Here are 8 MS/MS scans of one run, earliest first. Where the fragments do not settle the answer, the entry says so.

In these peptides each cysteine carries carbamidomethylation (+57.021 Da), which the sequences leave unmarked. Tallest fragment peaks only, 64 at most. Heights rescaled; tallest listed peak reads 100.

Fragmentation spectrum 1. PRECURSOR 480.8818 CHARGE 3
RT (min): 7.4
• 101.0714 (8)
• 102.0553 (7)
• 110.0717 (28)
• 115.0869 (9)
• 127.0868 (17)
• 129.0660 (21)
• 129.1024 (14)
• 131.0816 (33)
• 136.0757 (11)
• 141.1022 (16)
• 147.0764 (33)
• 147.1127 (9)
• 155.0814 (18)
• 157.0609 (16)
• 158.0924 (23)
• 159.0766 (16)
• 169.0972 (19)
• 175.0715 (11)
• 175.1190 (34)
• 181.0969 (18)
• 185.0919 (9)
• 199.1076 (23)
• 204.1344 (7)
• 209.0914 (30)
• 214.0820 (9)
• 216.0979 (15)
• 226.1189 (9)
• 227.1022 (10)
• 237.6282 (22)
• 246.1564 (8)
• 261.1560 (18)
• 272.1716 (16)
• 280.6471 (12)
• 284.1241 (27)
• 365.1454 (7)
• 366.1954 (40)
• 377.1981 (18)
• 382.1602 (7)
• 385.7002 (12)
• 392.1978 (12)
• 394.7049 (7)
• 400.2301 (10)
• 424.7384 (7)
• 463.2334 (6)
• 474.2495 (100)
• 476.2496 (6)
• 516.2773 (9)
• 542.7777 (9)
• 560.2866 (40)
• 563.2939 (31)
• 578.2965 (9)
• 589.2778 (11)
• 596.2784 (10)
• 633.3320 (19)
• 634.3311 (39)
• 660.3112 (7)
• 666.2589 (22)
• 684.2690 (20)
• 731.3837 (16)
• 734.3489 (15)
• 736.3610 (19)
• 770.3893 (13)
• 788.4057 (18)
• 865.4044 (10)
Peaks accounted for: 175.1190 [y1], 246.1564 [y2], 377.1981 [y3], 474.2495 [y4], 237.6282 [y4++], 589.2778 [y5], 660.3112 [y6], 175.0715 [b2], 684.2690 [b8], 158.0924 [y1-NH3], 157.0609 [b2-H2O], 666.2589 [b8-H2O], 382.1602 [b9-H2O++], 147.0764 [a2], 284.1241 [internal-PAD], 110.0717 [Imm-H]
Ranking:
1. SSNHGGGSPADPMAR - 99%

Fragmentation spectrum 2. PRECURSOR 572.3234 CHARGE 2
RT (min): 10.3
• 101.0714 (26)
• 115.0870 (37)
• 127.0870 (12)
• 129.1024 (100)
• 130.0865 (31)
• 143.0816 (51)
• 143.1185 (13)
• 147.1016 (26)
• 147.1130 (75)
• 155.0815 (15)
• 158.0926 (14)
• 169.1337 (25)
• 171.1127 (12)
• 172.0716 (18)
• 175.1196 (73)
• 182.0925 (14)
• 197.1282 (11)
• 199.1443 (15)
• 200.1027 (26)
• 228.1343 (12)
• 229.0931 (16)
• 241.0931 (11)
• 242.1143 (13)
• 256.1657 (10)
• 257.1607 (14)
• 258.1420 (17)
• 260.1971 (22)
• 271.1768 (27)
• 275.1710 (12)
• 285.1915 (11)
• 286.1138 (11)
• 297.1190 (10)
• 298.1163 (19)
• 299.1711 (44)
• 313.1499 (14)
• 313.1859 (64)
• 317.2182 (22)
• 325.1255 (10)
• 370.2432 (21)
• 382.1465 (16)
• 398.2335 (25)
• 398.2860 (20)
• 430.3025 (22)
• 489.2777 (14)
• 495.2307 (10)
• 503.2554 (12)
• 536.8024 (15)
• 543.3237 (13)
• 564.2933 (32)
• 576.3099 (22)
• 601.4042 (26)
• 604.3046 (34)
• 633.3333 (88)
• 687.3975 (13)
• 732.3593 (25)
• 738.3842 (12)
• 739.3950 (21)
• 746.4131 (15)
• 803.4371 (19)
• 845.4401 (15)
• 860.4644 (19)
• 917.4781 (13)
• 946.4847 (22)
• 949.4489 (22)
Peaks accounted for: 147.1130 [y1], 687.3975 [y7], 536.8024 [y11++], 143.0816 [b2], 129.1024 [y1-H2O], 130.0865 [y1-NH3], 285.1915 [y3-H2O], 115.0870 [a2]
Ranking:
1. AAADKEALAGVK - 90%

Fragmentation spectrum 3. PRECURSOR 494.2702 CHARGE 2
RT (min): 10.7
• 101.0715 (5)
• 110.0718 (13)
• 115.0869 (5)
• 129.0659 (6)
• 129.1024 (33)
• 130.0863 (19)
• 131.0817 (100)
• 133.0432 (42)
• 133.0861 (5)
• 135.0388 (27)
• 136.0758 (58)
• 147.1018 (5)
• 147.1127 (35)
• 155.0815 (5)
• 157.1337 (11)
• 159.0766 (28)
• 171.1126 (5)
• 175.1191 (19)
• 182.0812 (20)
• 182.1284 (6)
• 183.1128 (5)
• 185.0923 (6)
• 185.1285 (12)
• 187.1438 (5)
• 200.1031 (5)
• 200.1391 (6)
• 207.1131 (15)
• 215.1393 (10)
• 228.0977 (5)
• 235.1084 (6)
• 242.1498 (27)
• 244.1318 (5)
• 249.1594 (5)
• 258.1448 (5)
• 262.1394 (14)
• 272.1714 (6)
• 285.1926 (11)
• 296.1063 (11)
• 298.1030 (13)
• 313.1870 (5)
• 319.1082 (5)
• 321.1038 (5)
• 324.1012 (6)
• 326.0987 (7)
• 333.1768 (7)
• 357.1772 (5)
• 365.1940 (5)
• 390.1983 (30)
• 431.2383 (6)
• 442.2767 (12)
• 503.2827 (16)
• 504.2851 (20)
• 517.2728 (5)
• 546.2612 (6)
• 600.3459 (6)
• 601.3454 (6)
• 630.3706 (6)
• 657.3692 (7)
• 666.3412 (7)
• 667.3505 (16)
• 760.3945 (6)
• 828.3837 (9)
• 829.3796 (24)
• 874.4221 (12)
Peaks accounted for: 147.1127 [y1], 235.1084 [b2], 129.1024 [y1-H2O], 130.0863 [y1-NH3], 258.1448 [y2-H2O], 207.1131 [a2], 110.0718 [Imm-H], 136.0758 [Imm-Y]
Ranking:
1. YANHLLEK - 55%
2. KAMGPGALSR - 15%
3. none of these - 30%
More than one peptide fits the precursor and some of the fragments.

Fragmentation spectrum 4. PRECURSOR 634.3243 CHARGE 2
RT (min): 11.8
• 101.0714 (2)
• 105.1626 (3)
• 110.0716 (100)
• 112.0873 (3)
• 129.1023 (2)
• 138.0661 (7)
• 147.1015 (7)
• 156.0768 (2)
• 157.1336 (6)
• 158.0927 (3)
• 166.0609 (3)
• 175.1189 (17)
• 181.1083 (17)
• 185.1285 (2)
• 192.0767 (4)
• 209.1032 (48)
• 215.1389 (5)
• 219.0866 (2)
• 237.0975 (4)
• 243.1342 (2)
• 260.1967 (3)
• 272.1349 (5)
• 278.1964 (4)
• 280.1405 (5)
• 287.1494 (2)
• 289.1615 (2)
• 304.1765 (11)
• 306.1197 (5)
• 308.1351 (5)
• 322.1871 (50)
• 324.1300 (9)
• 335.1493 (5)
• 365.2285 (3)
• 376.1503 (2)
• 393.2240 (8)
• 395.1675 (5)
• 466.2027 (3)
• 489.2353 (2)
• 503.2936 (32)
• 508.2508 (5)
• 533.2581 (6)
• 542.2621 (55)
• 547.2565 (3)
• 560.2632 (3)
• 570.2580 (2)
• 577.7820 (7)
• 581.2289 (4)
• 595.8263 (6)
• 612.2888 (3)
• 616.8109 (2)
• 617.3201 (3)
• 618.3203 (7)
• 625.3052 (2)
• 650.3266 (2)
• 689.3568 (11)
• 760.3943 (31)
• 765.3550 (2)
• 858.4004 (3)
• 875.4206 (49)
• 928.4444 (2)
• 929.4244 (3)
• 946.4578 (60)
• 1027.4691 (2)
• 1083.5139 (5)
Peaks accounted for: 175.1189 [y1], 289.1615 [y2], 503.2936 [y4], 618.3203 [y5], 689.3568 [y6], 760.3943 [y7], 875.4206 [y8], 946.4578 [y9], 1083.5139 [y10], 542.2621 [y10++], 577.7820 [y11++], 185.1285 [b2], 322.1871 [b3], 393.2240 [b4], 508.2508 [b5], 650.3266 [b7], 765.3550 [b8], 158.0927 [y1-NH3], 272.1349 [y2-NH3], 858.4004 [y8-NH3], 928.4444 [y9-H2O], 929.4244 [y9-NH3], 533.2581 [y10-H2O++], 304.1765 [b3-H2O], 157.1336 [a2], 365.2285 [a4], 181.1083 [internal-AH-CO], 209.1032 [internal-AH], 215.1389 [internal-TL], 280.1405 [internal-AHA], 324.1300 [internal-HAD], 395.1675 [internal-AHAD], 110.0716 [Imm-H], 112.0873 [Imm-R-NH3]
Ranking:
1. LAHADAADTLNR - 99%

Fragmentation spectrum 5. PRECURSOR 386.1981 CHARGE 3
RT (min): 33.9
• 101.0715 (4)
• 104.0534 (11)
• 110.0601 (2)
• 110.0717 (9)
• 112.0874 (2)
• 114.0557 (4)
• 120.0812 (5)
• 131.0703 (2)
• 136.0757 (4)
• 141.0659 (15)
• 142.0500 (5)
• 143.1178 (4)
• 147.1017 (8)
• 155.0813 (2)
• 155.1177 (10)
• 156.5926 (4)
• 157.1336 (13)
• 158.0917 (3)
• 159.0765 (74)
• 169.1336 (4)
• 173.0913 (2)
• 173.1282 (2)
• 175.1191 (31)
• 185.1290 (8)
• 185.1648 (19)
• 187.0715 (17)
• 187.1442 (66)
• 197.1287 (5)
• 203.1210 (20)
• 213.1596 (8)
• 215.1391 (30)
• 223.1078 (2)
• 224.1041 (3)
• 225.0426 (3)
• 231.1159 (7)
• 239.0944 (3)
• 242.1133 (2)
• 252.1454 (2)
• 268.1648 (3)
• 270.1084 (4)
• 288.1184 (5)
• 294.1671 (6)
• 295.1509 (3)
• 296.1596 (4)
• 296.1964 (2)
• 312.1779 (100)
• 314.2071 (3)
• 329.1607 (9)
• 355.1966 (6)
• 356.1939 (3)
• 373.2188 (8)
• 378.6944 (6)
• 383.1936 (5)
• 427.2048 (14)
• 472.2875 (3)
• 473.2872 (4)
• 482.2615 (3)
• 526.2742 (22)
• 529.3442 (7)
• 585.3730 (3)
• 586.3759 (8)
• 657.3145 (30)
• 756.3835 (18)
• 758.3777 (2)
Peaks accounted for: 175.1191 [y1], 312.1779 [y2], 156.5926 [y2++], 427.2048 [y3], 526.2742 [y4], 657.3145 [y5], 329.1607 [y5++], 756.3835 [y6], 378.6944 [y6++], 187.0715 [b2], 288.1184 [b3], 158.0917 [y1-NH3], 294.1671 [y2-H2O], 295.1509 [y2-NH3], 270.1084 [b3-H2O], 383.1936 [b4-H2O], 482.2615 [b5-H2O], 159.0765 [a2], 155.0813 [internal-AT-H2O], 173.0913 [internal-AT], 185.1648 [internal-LV-CO], 187.1442 [internal-TL-CO], 197.1287 [internal-TL-H2O], 203.1210 [internal-VM-CO], 213.1596 [internal-LV], 215.1391 [internal-TL], 231.1159 [internal-VM], 296.1964 [internal-TLV-H2O], 314.2071 [internal-TLV], 104.0534 [Imm-M], 110.0717 [Imm-H], 112.0874 [Imm-R-NH3]
Ranking:
1. DATLVMVDHR - 99%

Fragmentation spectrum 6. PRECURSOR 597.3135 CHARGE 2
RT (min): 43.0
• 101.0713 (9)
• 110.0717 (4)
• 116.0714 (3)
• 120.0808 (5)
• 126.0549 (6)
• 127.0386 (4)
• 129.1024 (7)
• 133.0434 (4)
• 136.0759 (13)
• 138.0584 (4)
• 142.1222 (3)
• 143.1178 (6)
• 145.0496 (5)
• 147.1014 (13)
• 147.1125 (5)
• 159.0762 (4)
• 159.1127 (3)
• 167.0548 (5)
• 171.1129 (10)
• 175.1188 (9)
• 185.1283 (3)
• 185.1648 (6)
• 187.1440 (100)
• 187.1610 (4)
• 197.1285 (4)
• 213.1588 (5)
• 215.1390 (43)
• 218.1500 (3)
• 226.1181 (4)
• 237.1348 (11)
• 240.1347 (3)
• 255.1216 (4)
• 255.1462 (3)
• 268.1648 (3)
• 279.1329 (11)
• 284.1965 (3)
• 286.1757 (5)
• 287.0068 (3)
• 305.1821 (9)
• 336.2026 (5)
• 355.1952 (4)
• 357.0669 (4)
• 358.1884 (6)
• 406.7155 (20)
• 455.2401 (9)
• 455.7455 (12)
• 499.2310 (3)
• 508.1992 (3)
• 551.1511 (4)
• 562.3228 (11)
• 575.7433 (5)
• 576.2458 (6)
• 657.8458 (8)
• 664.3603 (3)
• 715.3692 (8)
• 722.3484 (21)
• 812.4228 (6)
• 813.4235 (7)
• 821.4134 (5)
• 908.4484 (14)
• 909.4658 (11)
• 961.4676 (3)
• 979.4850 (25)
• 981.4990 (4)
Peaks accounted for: 147.1125 [y1], 218.1500 [y2], 305.1821 [y3], 562.3228 [y6], 722.3484 [y7], 821.4134 [y8], 908.4484 [y9], 979.4850 [y10], 215.1390 [b2], 286.1757 [b3], 129.1024 [y1-H2O], 961.4676 [y10-H2O], 197.1285 [b2-H2O], 268.1648 [b3-H2O], 355.1952 [b4-H2O], 187.1440 [a2], 159.0762 [internal-AS], 185.1283 [internal-LA], 133.0434 [Imm-C(cam)]
Ranking:
1. TLASVCGSLSAK - 99%

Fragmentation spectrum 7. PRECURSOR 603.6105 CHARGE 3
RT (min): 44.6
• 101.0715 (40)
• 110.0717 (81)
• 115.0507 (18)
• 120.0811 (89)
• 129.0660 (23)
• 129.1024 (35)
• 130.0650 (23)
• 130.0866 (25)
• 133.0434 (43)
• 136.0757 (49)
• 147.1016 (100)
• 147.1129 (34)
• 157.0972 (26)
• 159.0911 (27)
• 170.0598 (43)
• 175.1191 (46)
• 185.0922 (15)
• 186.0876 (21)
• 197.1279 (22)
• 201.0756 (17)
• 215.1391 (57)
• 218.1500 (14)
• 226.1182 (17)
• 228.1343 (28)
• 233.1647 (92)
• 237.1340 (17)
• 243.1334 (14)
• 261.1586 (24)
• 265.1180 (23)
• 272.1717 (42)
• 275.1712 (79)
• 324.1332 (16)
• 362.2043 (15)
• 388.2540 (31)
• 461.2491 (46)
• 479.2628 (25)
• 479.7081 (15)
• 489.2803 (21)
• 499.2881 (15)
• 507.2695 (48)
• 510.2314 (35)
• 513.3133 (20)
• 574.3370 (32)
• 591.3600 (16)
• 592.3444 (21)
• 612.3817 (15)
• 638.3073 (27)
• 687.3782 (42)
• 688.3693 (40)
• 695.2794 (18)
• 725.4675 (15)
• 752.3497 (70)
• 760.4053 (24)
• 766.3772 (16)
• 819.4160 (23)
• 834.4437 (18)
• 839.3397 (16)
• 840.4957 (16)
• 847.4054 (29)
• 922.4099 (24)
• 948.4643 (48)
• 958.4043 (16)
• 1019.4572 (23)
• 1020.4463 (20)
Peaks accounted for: 175.1191 [y1], 507.2695 [y4], 638.3073 [y5], 752.3497 [y6], 185.0922 [b2], 958.4043 [b9], 479.7081 [b9++], 157.0972 [a2], 110.0717 [Imm-H], 120.0811 [Imm-F], 136.0757 [Imm-Y]
Ranking:
1. PSYNHTSNGVNMANFR - 90%

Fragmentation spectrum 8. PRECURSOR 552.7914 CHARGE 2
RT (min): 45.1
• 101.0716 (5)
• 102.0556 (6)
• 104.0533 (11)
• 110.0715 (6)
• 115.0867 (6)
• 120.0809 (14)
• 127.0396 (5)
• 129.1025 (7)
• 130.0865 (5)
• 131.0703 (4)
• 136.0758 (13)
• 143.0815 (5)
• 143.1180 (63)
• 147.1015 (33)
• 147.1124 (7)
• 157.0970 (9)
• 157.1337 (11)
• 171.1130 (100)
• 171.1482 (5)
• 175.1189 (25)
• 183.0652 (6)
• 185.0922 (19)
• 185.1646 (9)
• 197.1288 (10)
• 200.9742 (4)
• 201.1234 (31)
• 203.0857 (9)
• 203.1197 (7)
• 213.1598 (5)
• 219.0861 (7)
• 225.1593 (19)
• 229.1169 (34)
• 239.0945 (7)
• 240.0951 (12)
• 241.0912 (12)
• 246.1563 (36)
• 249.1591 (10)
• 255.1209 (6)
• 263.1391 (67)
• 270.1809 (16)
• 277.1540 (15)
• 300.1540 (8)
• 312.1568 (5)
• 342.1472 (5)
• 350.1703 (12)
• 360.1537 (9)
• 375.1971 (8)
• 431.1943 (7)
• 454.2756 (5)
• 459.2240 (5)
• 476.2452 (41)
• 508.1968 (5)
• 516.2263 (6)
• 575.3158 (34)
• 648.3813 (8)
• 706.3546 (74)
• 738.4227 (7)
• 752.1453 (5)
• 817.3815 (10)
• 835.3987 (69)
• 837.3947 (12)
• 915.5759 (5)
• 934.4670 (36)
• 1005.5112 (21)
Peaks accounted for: 175.1189 [y1], 246.1563 [y2], 375.1971 [y3], 476.2452 [y4], 575.3158 [y5], 706.3546 [y6], 835.3987 [y7], 934.4670 [y8], 1005.5112 [y9], 171.1130 [b2], 270.1809 [b3], 459.2240 [y4-NH3], 817.3815 [y7-H2O], 143.1180 [a2], 201.1234 [internal-VT], 229.1169 [internal-VE], 300.1540 [internal-AVE], 431.1943 [internal-AVEM], 102.0556 [Imm-E], 104.0533 [Imm-M]
Ranking:
1. VAVEMVTEAR - 99%

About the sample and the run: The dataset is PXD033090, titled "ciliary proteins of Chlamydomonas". The analysed material came from Chlamydomonas reinhardtii. The study asks how different transition zone proteins control the protein composition of cilia in Chlamydomonas reinhardtii. Cilia were isolated from wild type and three transition zone mutants (tctn1, cep290, nphp4) and profiled by label-free proteomics. Experimental condition: strain: 21gr (CC-1690, mt+); genotype: wild type; material: cilia. The digest was prepared with trypsin. The spectra come from Q Exactive HF, and fragmentation was by HCD.